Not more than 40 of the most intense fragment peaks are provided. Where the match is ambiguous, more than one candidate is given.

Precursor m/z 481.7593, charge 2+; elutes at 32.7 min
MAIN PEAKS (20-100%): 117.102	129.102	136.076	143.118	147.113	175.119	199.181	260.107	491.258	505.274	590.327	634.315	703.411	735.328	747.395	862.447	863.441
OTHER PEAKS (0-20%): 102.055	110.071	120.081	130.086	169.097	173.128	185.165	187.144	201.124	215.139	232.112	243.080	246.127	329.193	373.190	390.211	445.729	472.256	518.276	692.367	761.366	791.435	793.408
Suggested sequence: VC(+57.02)IVTGASR
Probability: 0.50
Alternatives: VC(+57.02)LVTGASR - 0.50
The I/L forms fit the peaks equally well.
Assignments for the first candidate: y7 = 703.411 | y6 = 590.327 | b2 = 260.107 | y5 = 491.258 | y1 = 175.119 | y8 = 863.441 | b4 = 472.256 | int. VT-28 = 173.128 | y4 = 390.211 | b3 = 373.190 | a2 = 232.112 | int. VT = 201.124

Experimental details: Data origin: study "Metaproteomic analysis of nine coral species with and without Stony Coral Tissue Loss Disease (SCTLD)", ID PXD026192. Experimental condition: organism: Diploria labyrinthiformis; material: coral nubbin (tissue with skeleton). Digestion: trypsin. The instrument was Orbitrap Fusion Lumos.